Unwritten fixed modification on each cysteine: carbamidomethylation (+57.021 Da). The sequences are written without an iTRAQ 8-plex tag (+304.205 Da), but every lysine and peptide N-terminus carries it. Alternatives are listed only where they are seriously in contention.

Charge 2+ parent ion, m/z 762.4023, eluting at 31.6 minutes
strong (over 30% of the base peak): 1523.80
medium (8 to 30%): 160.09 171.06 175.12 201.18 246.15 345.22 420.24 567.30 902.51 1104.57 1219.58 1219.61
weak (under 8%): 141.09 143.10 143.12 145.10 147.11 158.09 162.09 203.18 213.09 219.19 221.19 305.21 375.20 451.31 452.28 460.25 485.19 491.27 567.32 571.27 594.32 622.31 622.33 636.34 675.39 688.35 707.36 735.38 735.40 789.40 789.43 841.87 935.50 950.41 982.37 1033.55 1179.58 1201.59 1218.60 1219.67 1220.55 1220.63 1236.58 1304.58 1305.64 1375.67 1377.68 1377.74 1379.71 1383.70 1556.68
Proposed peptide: DAMITVEDGIR
Certainty: secure
PTMs: only the fixed ones; Formula: C57[13C]7H110N17[15N]O22S; Calculated monoisotopic mass: 1522.7968 Da; Precursor mass error: -4.4 ppm; Matched intensity: 52%; Backbone bonds with an ion: 10 of 10; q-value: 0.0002; Organism: Mus musculus; Residues the ladder does not order: none
Marked peaks: y1-17 (158.09); y1 (175.12); y3 (345.22); b1 (420.24); y4 (460.25); b2 (491.27); y5-18 (571.27); a3 (594.32); b3 (622.31); y6 (688.35); b4 (735.40); y7 (789.40); y8 (902.51); b6 (935.50); y9 (1033.55); y10 (1104.57); b8 (1179.58); b9-18 (1218.60); b9 (1236.58); p (1523.80)

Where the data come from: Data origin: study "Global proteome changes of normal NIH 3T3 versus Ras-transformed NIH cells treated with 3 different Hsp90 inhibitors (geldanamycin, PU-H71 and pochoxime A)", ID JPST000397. The sample material stems from Mus musculus. Experimental condition: material: cultured fibroblast cells; time: 24 h treatment; medium: DMEM with 10% fetal bovine serum; mixed in run: normal NIH-3T3 and Ras-transformed NIH-3T3 cells treated with vehicle (DMSO), geldanamycin, PU-H71 or pochoxime A. The protease here was trypsin. Spectra from TripleTOF 5600.